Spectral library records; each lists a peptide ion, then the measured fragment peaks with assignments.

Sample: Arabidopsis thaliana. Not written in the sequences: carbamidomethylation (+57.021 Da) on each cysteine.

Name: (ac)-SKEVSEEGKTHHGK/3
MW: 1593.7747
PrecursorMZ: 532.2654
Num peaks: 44
110.071 33 H immonium
115.021 3
129.102 100 y1-H2O
130.049 3 b1
130.086 6 y1-NH3
133.042 6
134.059 4
136.075 3
147.112 11 y1
186.123 9 y2-H2O
200.634 3
201.122 5
204.133 19 y2
210.025 4
213.766 3
223.685 4
240.134 7 b2-H2O
252.108 9
258.143 4 b2
275.123 3 HH internal
284.170 8
291.120 5
339.139 12
341.191 16 y3
351.166 3
369.176 8 b3-H2O
387.186 9 b3
445.685 3
456.258 3
478.250 4 y4
486.261 4
555.575 4
561.283 5 y5-H2O
579.301 11 y5
604.802 6 y11^2+
660.321 7 y12-H2O^2+
669.325 16 y12^2+
733.373 5 y13^2+
745.330 11
751.351 3
764.412 10 y7
893.453 5 y8
1119.454 4
1645.296 4
Chance of being right: 0.99

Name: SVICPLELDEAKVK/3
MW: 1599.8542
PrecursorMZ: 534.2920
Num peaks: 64
114.091 9
120.081 18
129.102 26 y1-H2O
130.086 8 y1-NH3
131.118 25
133.043 7 C(cam) immonium
136.075 14
147.113 12 y1
154.050 3
157.133 5
159.091 4
159.112 100 a2
175.118 6
178.053 3
183.149 17 PL-CO internal
185.165 3
187.107 31 b2
197.128 3
201.122 4 LD-CO internal
211.144 10 PL internal
229.118 3 LD internal
231.113 5
235.074 3
235.143 3
243.134 3 LE internal
246.127 8 IC-CO internal
246.180 6 y2
257.095 9
274.121 23 IC internal
300.191 4 b3
340.186 11 PLE internal
371.173 9 ICP internal
374.275 3 y3
445.312 7 y4
453.268 3 PLEL internal
460.223 6 b4
488.284 4
500.216 5 CPLE internal
543.279 3
562.318 3 y10-H2O^2+
568.295 3 PLELD internal
571.326 25 y10^2+
574.355 9 y5
595.242 3
612.274 3
613.296 3
635.354 7
642.338 4 y11-H2O^2+
651.340 13 y11^2+
656.366 3
689.382 15 y6
723.299 7
763.409 6
768.376 3
785.414 3
802.466 16 y7
822.390 6
825.429 4
896.472 4
913.503 3 y8-H2O
931.508 20 y8
995.538 6
1044.594 9 y9
1141.643 36 y10
Chance of being right: 0.99

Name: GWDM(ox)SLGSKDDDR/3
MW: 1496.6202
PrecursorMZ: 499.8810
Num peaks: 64
110.071 4
120.081 7
129.102 17
130.065 18
132.081 91
136.076 4
159.091 14 W immonium
170.060 14
171.076 6
171.091 4
173.128 9 SL-CO internal
175.119 31 y1
182.044 19
186.123 17
187.086 45
198.103 5
199.071 8
199.086 11
201.123 6 SL internal
207.112 4
210.025 3
216.113 100 a2
220.925 5
240.097 5
244.107 50 b2
246.042 6
263.069 22 DM(ox) internal
268.093 4
286.103 7
290.145 56 y2
322.939 5
332.090 13 DM(ox)S-H2O internal
335.714 4
350.101 14 DM(ox)S internal
359.130 5 b3
368.163 4 y6^2+
396.677 13 y7^2+
405.171 10 y3
445.174 3
453.218 12 y8^2+
453.865 6
475.197 14
487.728 7 y9-H2O^2+
496.735 25 y9^2+
520.198 14 y4
538.253 15 y10-CH4SO^2+
561.243 4 y10-H2O^2+
570.252 20 y10^2+
586.762 9
595.767 71 y11-CH4SO^2+
618.759 11 y11-H2O^2+
627.766 74 y11^2+
648.293 8 y5
670.424 6
703.325 3
735.324 13 y6
741.458 4
775.319 3 y7-NH3
792.346 53 y7
850.355 4
901.388 7
905.431 11 y8
965.385 8
992.461 22 y9
Chance of being right: 0.99

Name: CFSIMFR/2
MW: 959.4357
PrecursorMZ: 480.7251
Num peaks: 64
70.066 22
72.081 11
74.061 2
84.045 3
84.081 11
86.097 45 L/I immonium
87.056 2
90.001 2
102.055 3
104.053 4 M immonium
110.071 7
112.087 2 R-NH3 immonium
116.016 4
120.081 30 F immonium
129.102 15
130.086 3
131.081 2
133.043 36 a1
136.075 10
143.118 2
144.011 2
147.112 6
158.092 3 y1-NH3
161.038 5
170.060 2
173.129 5 SI-CO internal
175.118 20 y1
189.102 11
201.122 5 SI internal
207.113 2
210.024 2
217.097 5
217.136 2 IM-CO internal
218.062 2
227.102 2
231.097 2
235.089 12
245.128 2 IM internal
249.159 5
251.121 2 MF-CO internal
260.195 2
262.101 7
263.084 22
279.115 2 MF internal
280.110 100 a2
291.079 2
305.160 8 y2-NH3
308.105 12 b2
322.186 11 y2
332.162 3 SIM internal
377.127 7 b3-H2O
378.113 2
395.137 8 b3
436.201 8 y3-NH3
445.190 2
453.227 31 y3
462.716 2
463.202 4
471.719 4 parent-H2O^2+
566.311 16 y4
605.341 2
653.342 75 y5
683.354 2
800.411 11 y6
Chance of being right: 0.99